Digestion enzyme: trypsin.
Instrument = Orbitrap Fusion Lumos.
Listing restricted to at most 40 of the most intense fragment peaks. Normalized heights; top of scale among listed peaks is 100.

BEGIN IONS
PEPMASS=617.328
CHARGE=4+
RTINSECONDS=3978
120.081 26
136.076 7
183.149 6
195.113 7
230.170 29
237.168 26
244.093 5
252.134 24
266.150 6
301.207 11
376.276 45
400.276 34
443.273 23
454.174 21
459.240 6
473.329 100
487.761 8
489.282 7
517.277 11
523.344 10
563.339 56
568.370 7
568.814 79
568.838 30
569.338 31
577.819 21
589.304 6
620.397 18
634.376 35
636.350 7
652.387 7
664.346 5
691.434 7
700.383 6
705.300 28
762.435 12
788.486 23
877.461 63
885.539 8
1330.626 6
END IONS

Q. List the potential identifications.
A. [+229.1629]-AVYAQDPLY[+79.9663]PPGPPAFPK[+229.1629], probability 0.99

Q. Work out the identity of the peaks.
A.
- y1, 376.28
- y2, 473.33
- y2++, 237.17
- y3, 620.40
- y4, 691.43
- y5, 788.49
- y6, 885.54
- y6++, 443.27
- y9++, 568.84
- b1, 301.21
- b2, 400.28
- b3, 563.34
- b4, 634.38
- b5, 762.44
- b6, 877.46
- b9, 1330.63
- internal-PP, 195.11
- internal-QD, 244.09
- internal-PPG, 252.13
- internal-PPA, 266.15
- internal-PLY[+79.9663], 454.17
- internal-PPGPPA, 517.28
- internal-PLY[+79.9663]PPG, 705.30
- F immonium, 120.08
- Y immonium, 136.08
- whole tag, 230.17
- y9++ iso1, 569.34

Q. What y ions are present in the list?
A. y1, y2, y3, y4, y5, y6 and y9.

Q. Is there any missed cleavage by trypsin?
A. None present.

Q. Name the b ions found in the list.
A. b1, b2, b3, b4, b5, b6 and b9.

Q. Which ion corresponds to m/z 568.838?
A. The signal at m/z 568.838 is annotated y9++: the last 9 residues (PPGPPAFPK), charge 2+.